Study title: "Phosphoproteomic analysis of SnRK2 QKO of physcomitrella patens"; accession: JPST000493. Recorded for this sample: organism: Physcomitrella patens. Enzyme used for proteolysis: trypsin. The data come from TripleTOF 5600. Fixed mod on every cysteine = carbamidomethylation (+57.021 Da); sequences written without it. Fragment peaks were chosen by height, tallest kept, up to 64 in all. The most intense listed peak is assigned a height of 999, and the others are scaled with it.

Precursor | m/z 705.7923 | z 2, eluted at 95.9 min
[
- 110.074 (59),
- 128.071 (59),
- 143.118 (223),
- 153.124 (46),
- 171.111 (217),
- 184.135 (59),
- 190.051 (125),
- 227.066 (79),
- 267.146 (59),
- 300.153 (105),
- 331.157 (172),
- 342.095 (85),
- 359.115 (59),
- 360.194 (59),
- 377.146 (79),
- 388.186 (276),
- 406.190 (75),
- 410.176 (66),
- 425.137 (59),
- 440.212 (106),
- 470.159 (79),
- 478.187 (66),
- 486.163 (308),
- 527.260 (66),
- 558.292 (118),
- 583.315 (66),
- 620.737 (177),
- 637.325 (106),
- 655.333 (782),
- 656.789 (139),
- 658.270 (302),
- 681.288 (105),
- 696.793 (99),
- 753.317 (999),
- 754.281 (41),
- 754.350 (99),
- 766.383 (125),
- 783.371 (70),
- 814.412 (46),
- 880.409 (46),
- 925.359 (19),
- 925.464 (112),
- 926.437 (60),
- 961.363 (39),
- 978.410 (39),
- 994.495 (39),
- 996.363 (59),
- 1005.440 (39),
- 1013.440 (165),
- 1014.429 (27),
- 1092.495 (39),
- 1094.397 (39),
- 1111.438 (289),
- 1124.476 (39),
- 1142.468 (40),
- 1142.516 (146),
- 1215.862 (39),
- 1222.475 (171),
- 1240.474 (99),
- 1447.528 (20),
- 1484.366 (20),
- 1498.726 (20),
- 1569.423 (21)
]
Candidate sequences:
* GIEDDQPGIGDS(+79.97)K (prob. 0.99)
Modified residues: phosphorylation on S12
Formula: C54H88N15O27P
Monoisotopic mass: 1409.5712 Da
Precursor error: -0.8 ppm
Share of listed intensity explained: 65%
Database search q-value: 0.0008
Measured neutral mass: 1409.570 Da
Order taken from the database: G1-I2, D4-Q6, P7-I9, G10-K13
Peak annotations:
[
- 110.074 (59) (n/a),
- 128.071 (59) (n/a),
- 143.118 (223) (a2),
- 153.124 (46) (n/a),
- 171.111 (217) (b2),
- 184.135 (59) (n/a),
- 190.051 (125) (n/a),
- 227.066 (79) (n/a),
- 267.146 (59) (n/a),
- 300.153 (105) (b3),
- 331.157 (172) (y3-H3PO4),
- 342.095 (85) (n/a),
- 359.115 (59) (n/a),
- 360.194 (59) (n/a),
- 377.146 (79) (n/a),
- 388.186 (276) (y4-H3PO4),
- 406.190 (75) (n/a),
- 410.176 (66) (n/a),
- 425.137 (59) (n/a),
- 440.212 (106) (int PGIGD),
- 470.159 (79) (n/a),
- 478.187 (66) (n/a),
- 486.163 (308) (y4),
- 527.260 (66) (n/a),
- 558.292 (118) (y6-H3PO4),
- 583.315 (66) (n/a),
- 620.737 (177) (y11^2+),
- 637.325 (106) (n/a),
- 655.333 (782) (y7-H3PO4),
- 656.789 (139) (n/a),
- 658.270 (302) (b6),
- 681.288 (105) (n/a),
- 696.793 (99) (parent-H2O^2+),
- 753.317 (999) (y7),
- 754.281 (41) (n/a),
- 754.350 (99) (n/a),
- 766.383 (125) (n/a),
- 783.371 (70) (n/a),
- 814.412 (46) (n/a),
- 880.409 (46) (n/a),
- 925.359 (19) (n/a),
- 925.464 (112) (n/a),
- 926.437 (60) (n/a),
- 961.363 (39) (n/a),
- 978.410 (39) (y9-H2O),
- 994.495 (39) (n/a),
- 996.363 (59) (n/a),
- 1005.440 (39) (n/a),
- 1013.440 (165) (y10-H3PO4),
- 1014.429 (27) (n/a),
- 1092.495 (39) (n/a),
- 1094.397 (39) (y10-NH3),
- 1111.438 (289) (y10),
- 1124.476 (39) (n/a),
- 1142.468 (40) (n/a),
- 1142.516 (146) (y11-H3PO4),
- 1215.862 (39) (n/a),
- 1222.475 (171) (y11-H2O),
- 1240.474 (99) (y11),
- 1447.528 (20) (n/a),
- 1484.366 (20) (n/a),
- 1498.726 (20) (n/a),
- 1569.423 (21) (n/a)
]